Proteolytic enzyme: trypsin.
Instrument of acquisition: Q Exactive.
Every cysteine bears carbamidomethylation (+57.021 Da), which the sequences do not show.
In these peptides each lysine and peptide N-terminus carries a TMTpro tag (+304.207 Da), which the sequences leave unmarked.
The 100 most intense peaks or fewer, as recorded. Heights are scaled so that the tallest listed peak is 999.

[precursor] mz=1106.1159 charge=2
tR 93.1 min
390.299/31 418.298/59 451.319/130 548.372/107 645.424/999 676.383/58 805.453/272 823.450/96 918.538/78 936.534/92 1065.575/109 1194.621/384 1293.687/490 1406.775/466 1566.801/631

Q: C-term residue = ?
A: K, lysine.

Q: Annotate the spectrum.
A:
y1: 451.319
y2: 548.372
y3: 645.424
y4: 805.453
y5: 918.538
b1: 418.298
b3: 676.383
b4: 823.450
b5: 936.534
b6: 1065.575
b7: 1194.621
b8: 1293.687
b9: 1406.775
b10: 1566.801
a1: 390.299

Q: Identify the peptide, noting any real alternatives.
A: IEEFLEEVLCPPK - almost certain

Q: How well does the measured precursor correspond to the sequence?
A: m/z (calc) = 1106.1150; error = +0.8 ppm.

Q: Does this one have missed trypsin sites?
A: It has none.

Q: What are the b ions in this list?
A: b1, b3, b4, b5, b6, b7, b8, b9 and b10.